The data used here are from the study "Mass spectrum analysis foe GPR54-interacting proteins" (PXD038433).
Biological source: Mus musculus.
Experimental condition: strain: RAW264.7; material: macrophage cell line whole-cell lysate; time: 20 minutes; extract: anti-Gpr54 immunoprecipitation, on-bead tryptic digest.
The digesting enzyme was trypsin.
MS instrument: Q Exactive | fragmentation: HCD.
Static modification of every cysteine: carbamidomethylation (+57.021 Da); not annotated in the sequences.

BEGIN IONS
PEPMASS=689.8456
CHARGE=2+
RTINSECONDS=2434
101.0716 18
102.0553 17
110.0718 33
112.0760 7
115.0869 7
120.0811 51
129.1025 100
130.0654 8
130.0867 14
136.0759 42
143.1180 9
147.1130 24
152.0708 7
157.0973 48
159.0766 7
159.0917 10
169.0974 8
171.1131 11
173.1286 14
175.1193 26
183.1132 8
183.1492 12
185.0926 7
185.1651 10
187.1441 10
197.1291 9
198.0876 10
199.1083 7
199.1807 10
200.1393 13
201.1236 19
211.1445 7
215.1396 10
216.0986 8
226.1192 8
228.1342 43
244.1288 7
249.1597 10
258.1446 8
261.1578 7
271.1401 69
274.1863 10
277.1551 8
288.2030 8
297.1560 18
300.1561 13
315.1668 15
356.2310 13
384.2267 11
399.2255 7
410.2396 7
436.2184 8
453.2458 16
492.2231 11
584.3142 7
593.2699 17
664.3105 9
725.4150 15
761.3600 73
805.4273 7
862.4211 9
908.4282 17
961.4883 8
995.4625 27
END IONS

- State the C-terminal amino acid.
  The residue is lysine (K).

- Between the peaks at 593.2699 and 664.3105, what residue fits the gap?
  The gap comes to 71.0406. The residue that fits is alanine (A), residue mass 71.0371.

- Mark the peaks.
  101.0716: immonium Q | 120.0811: immonium F | 129.1025: a1 | 130.0867: y1-NH3 | 147.1130: y1 | 157.0973: b1 | 159.0766: int TG | 169.0974: int PA | 173.1286: int IS-CO | 183.1132: int IS-H2O | 200.1393: int NI-CO | 201.1236: int IS | 228.1342: int NI | 258.1446: y2-NH3 | 271.1401: b2 | 297.1560: int NIS-H2O | 315.1668: int NIS | 356.2310: a3 | 384.2267: b3 | 453.2458: b4-H2O | 492.2231: y4 | 593.2699: y5 | 664.3105: y6 | 761.3600: y7 | 908.4282: y8 | 995.4625: y9

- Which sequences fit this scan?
  [Carbamyl]-LNISFPATGCQK (prob. 90%)

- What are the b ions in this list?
  b1, b2 and b3.

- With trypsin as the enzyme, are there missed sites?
  Missed cleavages: none.